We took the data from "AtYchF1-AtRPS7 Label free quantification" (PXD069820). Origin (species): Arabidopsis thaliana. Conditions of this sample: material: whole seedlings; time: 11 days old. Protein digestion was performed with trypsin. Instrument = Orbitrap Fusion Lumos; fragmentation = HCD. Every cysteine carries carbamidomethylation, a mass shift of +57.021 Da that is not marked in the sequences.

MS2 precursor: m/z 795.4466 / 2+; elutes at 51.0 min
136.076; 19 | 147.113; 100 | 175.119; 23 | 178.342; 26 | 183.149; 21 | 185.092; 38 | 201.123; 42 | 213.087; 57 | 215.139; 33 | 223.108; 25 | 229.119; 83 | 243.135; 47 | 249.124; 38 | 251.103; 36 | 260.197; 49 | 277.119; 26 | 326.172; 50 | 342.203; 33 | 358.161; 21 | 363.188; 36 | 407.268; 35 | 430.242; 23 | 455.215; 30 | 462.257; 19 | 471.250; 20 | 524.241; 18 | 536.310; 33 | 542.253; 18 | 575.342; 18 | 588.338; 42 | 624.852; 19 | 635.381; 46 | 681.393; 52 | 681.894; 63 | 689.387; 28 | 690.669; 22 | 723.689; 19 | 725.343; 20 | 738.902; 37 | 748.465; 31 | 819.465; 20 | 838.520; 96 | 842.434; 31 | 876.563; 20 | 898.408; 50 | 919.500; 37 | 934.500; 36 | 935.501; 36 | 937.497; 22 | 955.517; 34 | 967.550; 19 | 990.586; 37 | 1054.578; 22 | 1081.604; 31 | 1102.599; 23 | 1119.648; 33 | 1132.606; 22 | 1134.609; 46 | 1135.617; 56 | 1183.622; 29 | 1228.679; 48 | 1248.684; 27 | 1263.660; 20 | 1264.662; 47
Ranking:
  LDLEENKIVEFIK	99%
PTMs: none | Elemental formula: C73H120N16O23 | Precursor mass error: +4.7 ppm | Share of listed intensity explained: 42% | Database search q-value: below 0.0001 | Measured neutral mass: 1588.879 Da
Identified fragments:
147.113 → y1
201.123 → a2
229.119 → b2
260.197 → y2
342.203 → b3
358.161 → int(DLE)
407.268 → y3
471.250 → b4
536.310 → y4
624.852 → y10^2
635.381 → y5
681.393 → y11^2
681.894 → y11^2 iso1
738.902 → y12^2
748.465 → y6
842.434 → b7
876.563 → y7
937.497 → b8-H2O
955.517 → b8
990.586 → y8
1054.578 → b9
1102.599 → y9-NH3
1119.648 → y9
1183.622 → b10
1248.684 → y10
Another precursor seems to contribute: DPLESIDSGVLVSEK [z=2] - b2 213.087, b3 326.172, y3 363.188, b4 455.215, y4 462.257, y5 575.342